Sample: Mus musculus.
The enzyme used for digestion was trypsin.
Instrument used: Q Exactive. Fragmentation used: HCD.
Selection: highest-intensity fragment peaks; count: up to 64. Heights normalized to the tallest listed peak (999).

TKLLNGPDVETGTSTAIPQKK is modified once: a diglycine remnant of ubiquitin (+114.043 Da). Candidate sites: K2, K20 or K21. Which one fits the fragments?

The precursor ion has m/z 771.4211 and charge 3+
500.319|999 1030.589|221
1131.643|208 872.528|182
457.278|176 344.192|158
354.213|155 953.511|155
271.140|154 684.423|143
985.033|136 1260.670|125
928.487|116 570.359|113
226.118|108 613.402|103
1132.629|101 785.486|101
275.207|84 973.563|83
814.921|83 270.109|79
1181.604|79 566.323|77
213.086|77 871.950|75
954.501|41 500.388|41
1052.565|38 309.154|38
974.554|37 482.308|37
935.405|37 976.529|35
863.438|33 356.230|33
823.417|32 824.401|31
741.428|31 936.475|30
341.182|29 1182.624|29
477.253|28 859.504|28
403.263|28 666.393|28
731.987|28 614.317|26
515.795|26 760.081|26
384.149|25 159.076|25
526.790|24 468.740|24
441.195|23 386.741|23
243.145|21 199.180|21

The site is K2, and the peptide is written TK(gg)LLNGPDVETGTSTAIPQKK. The site that agrees with y4+ at 500.319, y10+ at 1030.589 and y11+ at 1131.643 is K2 and not K20. Placement on K2 fits y4+ at 500.319, y10+ at 1030.589 and y11+ at 1131.643; placement on K21 does not.

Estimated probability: 99%
Ion assignments: 275.207: y2+ | 403.263: y3+ | 500.319: y4+ | 613.402: y5+ | 785.486: y7+ | 872.528: y8+ | 973.563: y9+ | 1030.589: y10+ | 515.795: y10++ | 1131.643: y11+ | 566.323: y11++ | 1260.670: y12+ | 871.950: y17++ | 928.487: y18++ | 985.033: y19++ | 344.192: b2+ | 457.278: b3+ | 570.359: b4+ | 741.428: b6+ | 953.511: b8+ | 477.253: b8++ | 1052.565: b9+ | 526.790: b9++ | 1181.604: b10+ | 814.921: b15++ | 482.308: y4-H2O+ | 863.438: y17-NH3++ | 976.529: y19-NH3++ | 666.393: b5-H2O+ | 936.475: b8-NH3+ | 468.740: b8-NH3++ | 159.076: internal-TG | 213.086: internal-PD | 226.118: internal-PQ | 270.109: internal-GPD | 354.213: internal-PQK | 356.230: internal-K(gg)L | 384.149: internal-NGPD | 441.195: internal-PDVE